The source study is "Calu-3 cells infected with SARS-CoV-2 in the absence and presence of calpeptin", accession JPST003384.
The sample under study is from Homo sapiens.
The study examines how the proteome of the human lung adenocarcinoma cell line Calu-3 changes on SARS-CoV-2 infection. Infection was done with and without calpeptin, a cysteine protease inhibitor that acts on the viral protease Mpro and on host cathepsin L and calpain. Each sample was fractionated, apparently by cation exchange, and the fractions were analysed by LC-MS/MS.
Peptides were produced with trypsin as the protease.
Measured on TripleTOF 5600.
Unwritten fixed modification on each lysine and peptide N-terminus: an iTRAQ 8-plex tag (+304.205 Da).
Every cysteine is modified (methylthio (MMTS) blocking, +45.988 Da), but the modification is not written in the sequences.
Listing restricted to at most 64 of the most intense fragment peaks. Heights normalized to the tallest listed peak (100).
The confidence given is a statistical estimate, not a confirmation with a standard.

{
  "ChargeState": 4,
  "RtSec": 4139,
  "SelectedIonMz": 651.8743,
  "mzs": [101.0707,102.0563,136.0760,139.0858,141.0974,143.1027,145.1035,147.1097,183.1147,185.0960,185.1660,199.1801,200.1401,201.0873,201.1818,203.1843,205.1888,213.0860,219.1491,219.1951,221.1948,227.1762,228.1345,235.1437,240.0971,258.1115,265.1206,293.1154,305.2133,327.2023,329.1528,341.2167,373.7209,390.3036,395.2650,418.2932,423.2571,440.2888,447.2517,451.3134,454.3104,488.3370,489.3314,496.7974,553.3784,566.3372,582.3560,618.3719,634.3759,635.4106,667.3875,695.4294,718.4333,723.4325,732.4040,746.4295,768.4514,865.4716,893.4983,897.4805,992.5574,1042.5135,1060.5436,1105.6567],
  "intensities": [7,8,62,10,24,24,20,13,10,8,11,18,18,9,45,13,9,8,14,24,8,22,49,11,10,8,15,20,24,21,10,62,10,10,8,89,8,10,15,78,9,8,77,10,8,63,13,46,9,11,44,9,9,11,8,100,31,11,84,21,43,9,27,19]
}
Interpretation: LAEQFVLLNLVYETTDK (high, 99%)
Molecular formula: C106[13C]14H194N26[15N]2O35; Calculated monoisotopic mass: 2603.4672 Da; Precursor error: +0.4 ppm; Backbone bonds with an ion: 13 of 16; Source protein: Anterior gradient protein 2 homolog (AGR2, O95994); Residues: 100-116; Observed mass: 2603.468 Da; Order taken from the database: L8-V11
Peak assignments:
451.3134 y1
566.3372 y2
667.3875 y3
768.4514 y4
897.4805 y5
1060.5436 y6
418.2932 b1
489.3314 b2
618.3719 b3
746.4295 b4
893.4983 b5
992.5574 b6
1105.6567 b7
1042.5135 y6-H2O
390.3036 a1
718.4333 a4
201.0873 int AE
228.1345 int LN
327.2023 int NLV
341.2167 int LLN
101.0707 immonium Q
136.0760 immonium Y